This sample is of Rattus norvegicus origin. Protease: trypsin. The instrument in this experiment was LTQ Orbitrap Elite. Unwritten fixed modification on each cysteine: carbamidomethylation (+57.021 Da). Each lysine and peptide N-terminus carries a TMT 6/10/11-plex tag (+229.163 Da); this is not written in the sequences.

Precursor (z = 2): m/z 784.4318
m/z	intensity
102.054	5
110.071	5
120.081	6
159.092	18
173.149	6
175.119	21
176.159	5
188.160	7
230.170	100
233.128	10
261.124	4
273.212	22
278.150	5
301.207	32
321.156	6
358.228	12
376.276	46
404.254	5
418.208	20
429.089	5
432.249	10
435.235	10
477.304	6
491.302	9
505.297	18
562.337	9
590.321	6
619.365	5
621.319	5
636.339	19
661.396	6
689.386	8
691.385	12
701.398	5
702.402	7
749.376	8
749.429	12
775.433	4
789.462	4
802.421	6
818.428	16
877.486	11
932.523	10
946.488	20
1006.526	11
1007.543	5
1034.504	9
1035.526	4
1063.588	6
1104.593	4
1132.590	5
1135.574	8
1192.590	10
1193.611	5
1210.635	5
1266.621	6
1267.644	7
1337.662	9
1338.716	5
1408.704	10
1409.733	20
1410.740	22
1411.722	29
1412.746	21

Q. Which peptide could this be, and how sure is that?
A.
1) AGFMLQEADK 99%

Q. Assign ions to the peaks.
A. {"intact tag": 230.170, "y1": 376.276, "b1": 301.207, "a1": 273.212, "b4": 636.339, "b3": 505.297, "b2": 358.228, "y4": 691.385, "b5": 749.429, "b6": 877.486, "b7": 1006.526, "b9": 1192.590, "y6": 932.523, "y2": 491.302, "y3": 562.337, "y9": 1267.644, "a3": 477.304, "F immonium": 120.081, "y5-NH3": 802.421, "y8": 1210.635, "E immonium": 102.054, "y8-NH3": 1193.611, "parent-H2O++": 775.433}

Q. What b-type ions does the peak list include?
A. b1, b2, b3, b4, b5, b6, b7 and b9.

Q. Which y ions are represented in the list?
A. y1, y2, y3, y4, y6, y8 and y9.

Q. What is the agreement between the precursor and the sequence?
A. We calculate m/z 784.4314, so the error is +0.6 ppm.